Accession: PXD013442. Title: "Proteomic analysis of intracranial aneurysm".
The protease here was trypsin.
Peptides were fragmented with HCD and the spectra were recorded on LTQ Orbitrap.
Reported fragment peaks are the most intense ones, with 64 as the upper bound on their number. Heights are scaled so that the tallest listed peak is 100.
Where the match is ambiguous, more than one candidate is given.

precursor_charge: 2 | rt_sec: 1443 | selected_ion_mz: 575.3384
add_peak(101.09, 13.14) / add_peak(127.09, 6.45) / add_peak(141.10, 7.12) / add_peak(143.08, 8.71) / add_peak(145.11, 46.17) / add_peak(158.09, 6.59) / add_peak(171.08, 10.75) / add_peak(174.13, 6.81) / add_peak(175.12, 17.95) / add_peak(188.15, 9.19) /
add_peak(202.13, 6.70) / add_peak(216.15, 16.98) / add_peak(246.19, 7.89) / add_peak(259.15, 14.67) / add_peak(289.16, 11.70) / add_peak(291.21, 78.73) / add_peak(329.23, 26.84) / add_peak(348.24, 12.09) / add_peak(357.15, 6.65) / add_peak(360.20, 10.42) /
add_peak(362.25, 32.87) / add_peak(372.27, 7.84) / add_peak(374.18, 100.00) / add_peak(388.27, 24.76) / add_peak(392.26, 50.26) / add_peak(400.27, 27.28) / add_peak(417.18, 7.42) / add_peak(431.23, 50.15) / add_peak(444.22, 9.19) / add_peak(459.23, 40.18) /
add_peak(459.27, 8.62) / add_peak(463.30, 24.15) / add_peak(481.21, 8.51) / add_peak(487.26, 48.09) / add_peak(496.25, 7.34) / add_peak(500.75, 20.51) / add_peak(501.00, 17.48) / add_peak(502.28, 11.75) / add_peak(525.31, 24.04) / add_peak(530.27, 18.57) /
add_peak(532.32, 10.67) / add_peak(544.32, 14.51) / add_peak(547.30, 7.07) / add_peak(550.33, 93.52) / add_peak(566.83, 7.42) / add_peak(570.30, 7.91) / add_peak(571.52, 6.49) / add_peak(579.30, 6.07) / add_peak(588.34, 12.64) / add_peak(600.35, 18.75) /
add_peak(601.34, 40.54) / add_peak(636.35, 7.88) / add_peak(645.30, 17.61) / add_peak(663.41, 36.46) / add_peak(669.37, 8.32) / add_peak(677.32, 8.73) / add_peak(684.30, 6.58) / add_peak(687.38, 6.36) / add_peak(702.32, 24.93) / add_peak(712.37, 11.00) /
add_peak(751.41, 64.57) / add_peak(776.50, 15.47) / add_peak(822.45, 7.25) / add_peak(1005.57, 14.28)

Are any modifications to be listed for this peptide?
Yes: an iTRAQ 4-plex tag on the N-terminus and an iTRAQ 4-plex tag on K8.

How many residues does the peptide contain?
A total of 8 residues.

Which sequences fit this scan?
1) (itraq4)-NDLISATK(itraq4) 99%

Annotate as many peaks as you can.
291.21 → y1
392.26 → y2
463.30 → y3
550.33 → y4
663.41 → y5
776.50 → y6
259.15 → b1
374.18 → b2
487.26 → b3
600.35 → b4
687.38 → b5
532.32 → y4-H2O
357.15 → b2-NH3
669.37 → b5-H2O
459.27 → a3
145.11 → cleaved tag

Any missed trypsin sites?
None.

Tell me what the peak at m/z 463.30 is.
The ion at m/z 463.30 is y3, corresponding to the last 3 residues (ATK), charge 1+.